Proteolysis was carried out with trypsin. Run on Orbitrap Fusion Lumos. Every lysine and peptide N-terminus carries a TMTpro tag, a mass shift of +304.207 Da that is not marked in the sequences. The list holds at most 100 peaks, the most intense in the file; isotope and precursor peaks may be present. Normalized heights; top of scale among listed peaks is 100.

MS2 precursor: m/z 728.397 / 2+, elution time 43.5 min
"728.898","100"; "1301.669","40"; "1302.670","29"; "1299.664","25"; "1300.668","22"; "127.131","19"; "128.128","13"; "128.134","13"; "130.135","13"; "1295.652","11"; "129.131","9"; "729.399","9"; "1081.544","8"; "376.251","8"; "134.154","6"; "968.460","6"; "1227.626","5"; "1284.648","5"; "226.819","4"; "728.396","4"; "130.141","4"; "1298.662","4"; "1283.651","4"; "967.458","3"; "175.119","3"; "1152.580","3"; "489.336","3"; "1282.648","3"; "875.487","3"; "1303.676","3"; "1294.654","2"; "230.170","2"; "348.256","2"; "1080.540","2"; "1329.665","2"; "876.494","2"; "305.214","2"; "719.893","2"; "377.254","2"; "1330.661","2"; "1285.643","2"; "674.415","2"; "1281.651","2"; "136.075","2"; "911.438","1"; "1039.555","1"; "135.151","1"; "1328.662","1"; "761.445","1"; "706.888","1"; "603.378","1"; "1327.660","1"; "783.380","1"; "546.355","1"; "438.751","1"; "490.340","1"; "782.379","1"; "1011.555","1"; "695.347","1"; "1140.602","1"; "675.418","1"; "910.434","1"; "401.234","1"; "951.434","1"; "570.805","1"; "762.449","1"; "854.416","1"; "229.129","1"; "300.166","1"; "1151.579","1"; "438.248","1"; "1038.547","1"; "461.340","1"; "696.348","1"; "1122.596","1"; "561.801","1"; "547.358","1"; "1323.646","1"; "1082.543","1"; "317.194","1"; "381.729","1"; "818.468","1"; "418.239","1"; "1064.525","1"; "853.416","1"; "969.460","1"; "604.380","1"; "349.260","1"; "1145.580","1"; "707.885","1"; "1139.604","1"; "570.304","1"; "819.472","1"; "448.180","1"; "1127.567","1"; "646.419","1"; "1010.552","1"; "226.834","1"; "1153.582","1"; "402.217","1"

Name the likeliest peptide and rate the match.
ALGGASGGYTAAR
Probability correct: 99%
Other possibilities: -

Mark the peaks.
{"127.13": "reporter", "128.13": "reporter", "128.13": "reporter", "129.13": "reporter", "130.14": "reporter", "130.14": "reporter", "134.15": "reporter", "135.15": "reporter", "136.08": "imm(Y)", "175.12": "y1", "229.13": "y2-NH3", "300.17": "y3-NH3", "305.21": "whole tag", "317.19": "y3", "348.26": "a1", "349.26": "a1 iso1", "376.25": "b1", "377.25": "b1 iso1", "418.24": "y4", "461.34": "a2", "489.34": "b2", "490.34": "b2 iso1", "546.36": "b3", "547.36": "b3 iso1", "603.38": "b4", "604.38": "b4 iso1", "646.42": "a5", "674.42": "b5", "675.42": "b5 iso1", "695.35": "y7", "696.35": "y7 iso1", "728.40": "precursor²⁺", "761.45": "b6", "762.45": "b6 iso1", "782.38": "y8", "818.47": "b7", "819.47": "b7 iso1", "853.42": "y9", "875.49": "b8", "876.49": "b8 iso1", "910.43": "y10", "967.46": "y11", "1010.55": "a9", "1038.55": "b9", "1080.54": "y12", "1139.60": "b10"}

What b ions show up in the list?
b1, b2, b3, b4, b5, b6, b7, b8, b9 and b10.